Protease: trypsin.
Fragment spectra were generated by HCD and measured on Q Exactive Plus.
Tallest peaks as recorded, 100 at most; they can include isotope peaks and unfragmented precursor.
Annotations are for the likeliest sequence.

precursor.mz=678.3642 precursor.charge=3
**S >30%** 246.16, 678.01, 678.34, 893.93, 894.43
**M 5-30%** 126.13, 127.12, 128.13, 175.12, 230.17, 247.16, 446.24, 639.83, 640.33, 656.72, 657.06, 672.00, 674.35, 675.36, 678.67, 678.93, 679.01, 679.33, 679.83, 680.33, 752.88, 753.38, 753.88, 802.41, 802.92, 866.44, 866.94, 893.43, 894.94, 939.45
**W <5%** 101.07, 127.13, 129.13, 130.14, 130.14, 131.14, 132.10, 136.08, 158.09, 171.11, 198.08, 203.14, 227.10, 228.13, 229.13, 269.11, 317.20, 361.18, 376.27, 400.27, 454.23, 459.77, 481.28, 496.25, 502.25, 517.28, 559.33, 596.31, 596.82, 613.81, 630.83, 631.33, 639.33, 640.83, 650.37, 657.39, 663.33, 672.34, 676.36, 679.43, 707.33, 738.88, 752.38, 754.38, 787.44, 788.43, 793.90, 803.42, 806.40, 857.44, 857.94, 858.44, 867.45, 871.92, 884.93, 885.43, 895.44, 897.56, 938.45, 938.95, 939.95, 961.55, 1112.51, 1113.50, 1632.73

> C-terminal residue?
That is leucine or isoleucine (L/I).

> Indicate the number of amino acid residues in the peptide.
Its length is 15 residues.

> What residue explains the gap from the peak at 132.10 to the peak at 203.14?
The residue mass of alanine (A) is 71.04, which matches the gap of 71.04.

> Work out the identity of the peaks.
b10++ = 752.88, b10++ iso1 = 753.38, b8++ = 639.83, reporter ion = 126.13, b11++ = 802.41, reporter ion = 128.13, reporter ion = 127.12, b12++ = 866.44, b8++ iso1 = 640.33, b11++ iso1 = 802.92, b10++ iso2 = 753.88, b12++ iso1 = 866.94, intact tag = 230.17, b8-H2O++ = 630.83, Q immonium = 101.07, b5++ = 517.28, b8-H2O++ iso1 = 631.33, reporter ion = 131.14, y2+ = 203.14, b12++ iso2 = 867.45, b11++ iso2 = 803.42, reporter ion = 130.14, reporter ion = 130.14, reporter ion = 129.13, y1+ = 132.10, b8++ iso2 = 640.83, b12-H2O++ = 857.44, b10++ iso3 = 754.38, b4++ = 459.77, reporter ion = 127.13, internal-PEVQ = 454.23, b11-NH3++ = 793.90, b7++ = 596.31, b7++ iso1 = 596.82

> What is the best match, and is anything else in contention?
- [TMT6plex]-TK[TMT6plex]DDDTGSPEVQVAL	secure, 98%

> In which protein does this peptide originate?
Small ribosomal subunit protein uS15 (rpsO, A0A6P1ZGZ9), residues 17 to 31.